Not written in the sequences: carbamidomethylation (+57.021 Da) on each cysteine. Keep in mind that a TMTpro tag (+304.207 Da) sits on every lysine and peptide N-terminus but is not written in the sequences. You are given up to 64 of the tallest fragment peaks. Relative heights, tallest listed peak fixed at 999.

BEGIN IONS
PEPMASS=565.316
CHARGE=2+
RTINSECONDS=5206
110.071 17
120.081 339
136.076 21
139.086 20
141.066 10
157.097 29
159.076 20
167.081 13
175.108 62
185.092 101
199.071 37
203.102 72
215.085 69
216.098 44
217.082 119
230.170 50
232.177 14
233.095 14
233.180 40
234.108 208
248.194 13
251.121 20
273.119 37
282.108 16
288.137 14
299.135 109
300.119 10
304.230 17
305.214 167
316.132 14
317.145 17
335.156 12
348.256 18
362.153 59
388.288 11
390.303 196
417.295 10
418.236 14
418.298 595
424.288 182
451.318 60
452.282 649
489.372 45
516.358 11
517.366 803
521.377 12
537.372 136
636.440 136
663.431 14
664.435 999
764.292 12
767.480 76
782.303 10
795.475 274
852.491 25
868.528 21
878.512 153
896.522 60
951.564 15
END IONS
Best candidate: IVFMTTN, 85% or LVFMTTN, 5%
Calculated mass: 1128.6174 Da; Share of listed intensity explained: 72%; Observed mass: 1128.617 Da
Assignments, taking the likeliest candidate:
m/z 234.11: y(2)
m/z 335.16: y(3)
m/z 418.30: b(1)
m/z 517.37: b(2)
m/z 664.44: b(3)
m/z 795.48: b(4)
m/z 896.52: b(5)
m/z 216.10: y(2)-H2O
m/z 217.08: y(2)-NH3
m/z 317.15: y(3)-H2O
m/z 878.51: b(5)-H2O
m/z 390.30: a(1)
m/z 489.37: a(2)
m/z 636.44: a(3)
m/z 767.48: a(4)
m/z 868.53: a(5)
m/z 175.11: internal TT-CO
m/z 185.09: internal TT-H2O
m/z 203.10: internal TT
m/z 215.09: internal MT-H2O
m/z 233.10: internal MT
m/z 120.08: imm(F)
m/z 305.21: cleaved tag

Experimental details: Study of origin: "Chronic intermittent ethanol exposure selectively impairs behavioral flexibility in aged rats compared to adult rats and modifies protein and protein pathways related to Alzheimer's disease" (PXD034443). In terms of species, the sample is from Rattus norvegicus. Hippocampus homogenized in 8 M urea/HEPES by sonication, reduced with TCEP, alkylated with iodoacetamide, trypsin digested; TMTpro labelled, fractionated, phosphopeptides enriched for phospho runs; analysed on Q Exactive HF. Sample conditions: material: hippocampus; time: aged (70 weeks old at start); tmt mix: ethanol gavage and water gavage rats; fraction: 16. Digest: trypsin. The experiment used Q Exactive HF as its mass spectrometer.